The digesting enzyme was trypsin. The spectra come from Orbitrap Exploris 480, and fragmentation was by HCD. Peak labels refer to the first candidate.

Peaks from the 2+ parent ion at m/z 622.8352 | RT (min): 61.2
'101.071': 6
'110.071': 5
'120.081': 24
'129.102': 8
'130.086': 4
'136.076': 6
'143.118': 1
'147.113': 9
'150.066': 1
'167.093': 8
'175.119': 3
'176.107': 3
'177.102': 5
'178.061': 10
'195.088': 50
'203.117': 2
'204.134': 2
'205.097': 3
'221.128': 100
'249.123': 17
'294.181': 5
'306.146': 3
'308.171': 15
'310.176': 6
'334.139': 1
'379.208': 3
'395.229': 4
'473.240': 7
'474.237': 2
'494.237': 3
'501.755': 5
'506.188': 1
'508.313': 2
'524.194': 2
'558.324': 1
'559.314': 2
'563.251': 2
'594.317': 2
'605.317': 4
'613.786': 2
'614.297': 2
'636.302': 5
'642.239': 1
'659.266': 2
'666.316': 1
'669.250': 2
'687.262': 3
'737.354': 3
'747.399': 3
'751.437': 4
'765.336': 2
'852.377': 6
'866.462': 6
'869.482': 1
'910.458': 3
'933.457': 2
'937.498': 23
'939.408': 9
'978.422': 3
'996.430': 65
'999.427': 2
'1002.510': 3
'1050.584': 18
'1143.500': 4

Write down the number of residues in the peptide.
Residues: 12.

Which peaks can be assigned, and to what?
- 147.11: y1 +K
- 294.18: y2 +F
- 395.23: y3 +T
- 508.31: y4 +L
- 751.44: y7 +TAA
- 866.46: y8 +D
- 937.50: y9 +A
- 1050.58: y10 +I
- 195.09: b2 +GH
- 308.17: b3 +I
- 379.21: b4 +A
- 494.24: b5 +D
- 666.32: b7 +TA
- 737.35: b8 +A
- 129.10: y1-H2O
- 130.09: y1-NH3
- 167.09: a2
- 110.07: imm. H
- 120.08: imm. F

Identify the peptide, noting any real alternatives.
GHIADTAALTFK
Match confidence: 99%
Probable second peptide in the scan: TFGSSEYYYK (2+, m/z 622.78): b2 249.12, b3 306.15, y2 310.18, y3 473.24, y4 636.30, y6 852.38, y7 939.41, y8 996.43, y9 1143.50